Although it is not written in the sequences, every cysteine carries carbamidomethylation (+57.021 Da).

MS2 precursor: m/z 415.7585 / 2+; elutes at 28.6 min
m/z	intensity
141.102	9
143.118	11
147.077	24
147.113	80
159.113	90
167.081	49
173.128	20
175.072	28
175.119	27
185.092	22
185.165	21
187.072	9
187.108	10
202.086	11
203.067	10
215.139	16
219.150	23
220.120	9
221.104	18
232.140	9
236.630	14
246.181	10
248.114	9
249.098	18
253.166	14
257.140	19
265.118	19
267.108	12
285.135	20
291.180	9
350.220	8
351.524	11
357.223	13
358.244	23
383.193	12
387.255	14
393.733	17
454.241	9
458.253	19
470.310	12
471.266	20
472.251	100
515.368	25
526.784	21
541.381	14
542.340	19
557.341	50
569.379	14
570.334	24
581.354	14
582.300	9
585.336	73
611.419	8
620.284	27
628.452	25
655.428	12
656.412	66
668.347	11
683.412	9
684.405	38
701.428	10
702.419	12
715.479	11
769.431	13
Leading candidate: DSIRLVK
Confidence: near certain, 99%
Alternative assignments: -
Modifications: none
Elemental formula: C36H67N11O11
Bonds covered: 6 of 6
Protein: Protein transport protein Sec61 subunit gamma (SEC61G, F6XB05)
Residues: 17-23
Protein's organism: Equus caballus
Precursor neutral mass: 829.502 Da
Labelled peaks:
147.113: y_1
246.181: y_2
515.368: y_4
628.452: y_5
715.479: y_6
358.244: y_6^2+
203.067: b_2
472.251: b_4
236.630: b_4^2+
585.336: b_5
684.405: b_6
611.419: y_5-17
454.241: b_4-18
175.072: a_2
557.341: a_5
656.412: a_6
357.223: int(SIR)
470.310: int(SIRL)

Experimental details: Biological source: Equus caballus. The study examines systemic proteome changes in early equine pregnancy by comparing blood plasma from pregnant and non-pregnant Thoroughbred mares at day 14 after ovulation. Plasma results were aligned with proteomes of uterine fluid (histotroph) and conceptus yolk sac fluid from 14-day pregnant mares. Digestion of the proteins employed trypsin. The fragmentation method was HCD.